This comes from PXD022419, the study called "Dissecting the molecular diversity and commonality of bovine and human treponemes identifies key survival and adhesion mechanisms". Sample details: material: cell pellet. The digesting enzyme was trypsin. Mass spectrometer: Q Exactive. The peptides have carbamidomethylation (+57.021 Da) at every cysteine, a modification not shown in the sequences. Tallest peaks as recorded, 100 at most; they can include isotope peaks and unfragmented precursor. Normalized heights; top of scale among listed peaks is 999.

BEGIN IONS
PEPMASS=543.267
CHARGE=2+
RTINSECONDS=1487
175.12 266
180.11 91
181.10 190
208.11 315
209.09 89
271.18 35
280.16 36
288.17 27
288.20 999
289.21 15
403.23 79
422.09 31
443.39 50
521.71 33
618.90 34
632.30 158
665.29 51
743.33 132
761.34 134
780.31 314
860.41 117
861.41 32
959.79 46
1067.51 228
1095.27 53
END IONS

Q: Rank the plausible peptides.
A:
1. QPVENDDLR 99%

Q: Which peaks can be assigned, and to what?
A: 288.20 (y2), 208.11 (b2-H2O), 780.31 (b7-H2O), 175.12 (y1), 632.30 (y5), 761.34 (y6), 743.33 (y6-H2O), 860.41 (y7), 209.09 (b2-NH3), 403.23 (y3), 665.29 (b6-H2O), 271.18 (y2-NH3), 861.41 (y7 iso1), 289.21 (y2 iso1)

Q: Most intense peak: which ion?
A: Identity of m/z 288.20: y2 - the last 2 residues (LR), charge 1+.

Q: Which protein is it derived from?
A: Putative K(+)-stimulated pyrophosphate-energized sodium pump (hppA, A0AA87NN75, Treponema medium), residues 34 to 42.

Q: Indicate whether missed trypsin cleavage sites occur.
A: None.